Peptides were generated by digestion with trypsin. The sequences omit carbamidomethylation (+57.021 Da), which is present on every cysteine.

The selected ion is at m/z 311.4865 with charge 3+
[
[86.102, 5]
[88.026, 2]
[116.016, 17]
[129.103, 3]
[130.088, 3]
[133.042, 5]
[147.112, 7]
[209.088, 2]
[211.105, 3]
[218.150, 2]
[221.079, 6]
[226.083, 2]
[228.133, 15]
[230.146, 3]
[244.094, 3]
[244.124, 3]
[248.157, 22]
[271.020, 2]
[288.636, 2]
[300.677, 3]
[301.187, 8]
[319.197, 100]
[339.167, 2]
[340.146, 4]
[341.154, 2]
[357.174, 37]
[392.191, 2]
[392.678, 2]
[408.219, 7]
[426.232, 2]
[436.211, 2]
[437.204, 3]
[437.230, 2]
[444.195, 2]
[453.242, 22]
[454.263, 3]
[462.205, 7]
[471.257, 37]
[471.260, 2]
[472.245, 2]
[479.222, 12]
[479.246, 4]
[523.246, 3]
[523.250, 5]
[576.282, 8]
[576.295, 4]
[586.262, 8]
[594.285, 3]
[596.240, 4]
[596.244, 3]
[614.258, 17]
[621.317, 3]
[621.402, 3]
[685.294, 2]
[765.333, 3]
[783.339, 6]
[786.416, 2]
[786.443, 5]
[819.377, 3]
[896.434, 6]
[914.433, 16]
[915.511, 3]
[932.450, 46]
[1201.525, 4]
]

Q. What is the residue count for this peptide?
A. Number of residues: 8.

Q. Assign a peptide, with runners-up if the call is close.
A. LNEPCATK
Estimated probability: 99%

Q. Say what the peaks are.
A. y3 (319.197) | p (932.450) | b3 (357.174) | y2 (248.157) | b5 (614.258) | b2 (228.133) | y4 (479.222) | y5 (576.282) | y3-H2O (301.187) | a5 (586.262) | y4-NH3 (462.205) | y1 (147.112) | Imm-C(cam) (133.042) | b3-NH3 (340.146) | b5-H2O (596.244) | y7 (819.377) | b2-NH3 (211.105) | y2-H2O (230.146) | y1-H2O (129.103) | b4-NH3 (437.204) | y1-NH3 (130.088) | b3-H2O (339.167) | b4-H2O (436.211) | b6 (685.294)